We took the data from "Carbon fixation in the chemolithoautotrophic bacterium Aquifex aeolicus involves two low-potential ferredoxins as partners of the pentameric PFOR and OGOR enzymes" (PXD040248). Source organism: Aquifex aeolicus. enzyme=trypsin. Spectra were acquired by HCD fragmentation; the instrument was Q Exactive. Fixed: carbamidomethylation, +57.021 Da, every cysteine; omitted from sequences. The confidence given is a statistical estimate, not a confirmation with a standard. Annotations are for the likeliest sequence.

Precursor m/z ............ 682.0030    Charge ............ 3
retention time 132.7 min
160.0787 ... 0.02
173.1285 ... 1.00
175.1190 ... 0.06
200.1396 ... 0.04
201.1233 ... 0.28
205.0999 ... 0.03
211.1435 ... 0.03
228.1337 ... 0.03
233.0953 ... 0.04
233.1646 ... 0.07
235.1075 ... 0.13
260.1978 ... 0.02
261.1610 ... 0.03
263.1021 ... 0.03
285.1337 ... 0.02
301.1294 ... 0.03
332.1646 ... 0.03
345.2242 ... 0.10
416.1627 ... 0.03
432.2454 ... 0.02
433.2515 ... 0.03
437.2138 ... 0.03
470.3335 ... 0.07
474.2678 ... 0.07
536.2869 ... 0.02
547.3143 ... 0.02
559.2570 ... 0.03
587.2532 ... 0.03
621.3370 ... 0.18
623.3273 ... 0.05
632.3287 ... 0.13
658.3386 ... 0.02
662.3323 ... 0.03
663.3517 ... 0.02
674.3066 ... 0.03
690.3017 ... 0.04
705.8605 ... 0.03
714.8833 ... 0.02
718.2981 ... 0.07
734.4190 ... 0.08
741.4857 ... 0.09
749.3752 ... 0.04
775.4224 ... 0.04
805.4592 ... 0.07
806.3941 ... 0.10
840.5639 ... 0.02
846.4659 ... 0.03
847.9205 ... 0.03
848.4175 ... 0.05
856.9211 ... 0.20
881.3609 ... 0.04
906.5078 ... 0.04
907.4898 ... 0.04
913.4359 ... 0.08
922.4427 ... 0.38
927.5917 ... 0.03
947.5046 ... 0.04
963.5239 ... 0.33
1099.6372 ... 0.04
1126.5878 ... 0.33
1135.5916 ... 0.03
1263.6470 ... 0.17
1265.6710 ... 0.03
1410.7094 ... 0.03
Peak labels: y1 +R at 175.1190, y3 +GI at 345.2242, y4 +E at 474.2678, y5 +F at 621.3370, y6 +I at 734.4190, y7 +A at 805.4592, y8 +T at 906.5078, y9 +G at 963.5239, y10 +Y at 1126.5878, y11 +H at 1263.6470, y11^2 at 632.3287, y12 +F at 1410.7094, y12^2 at 705.8605, y13^2 +S at 749.3752, y14^2 +N at 806.3941, y15^2 +T at 856.9211, y16^2 +M at 922.4427, b2 +SI at 201.1233, b3 +M at 332.1646, y11-H2O^2 at 623.3273, y15-H2O^2 at 847.9205, y15-NH3^2 at 848.4175, y16-H2O^2 at 913.4359, a2 at 173.1285, internal-MT-CO at 205.0999, internal-MT at 233.0953, internal-IF-CO at 233.1646, internal-SF at 235.1075, internal-IF at 261.1610, internal-FH at 285.1337, internal-HY at 301.1294
Peptide: SIMTNSFHYGTAIFEGIR (99%)
Modified residues: none; Elemental formula: C92H138N24O27S; Bonds covered: 15 of 17; Protein match: Probable branched-chain-amino-acid aminotransferase (ilvE, O67733); Termini: one end was not made by the enzyme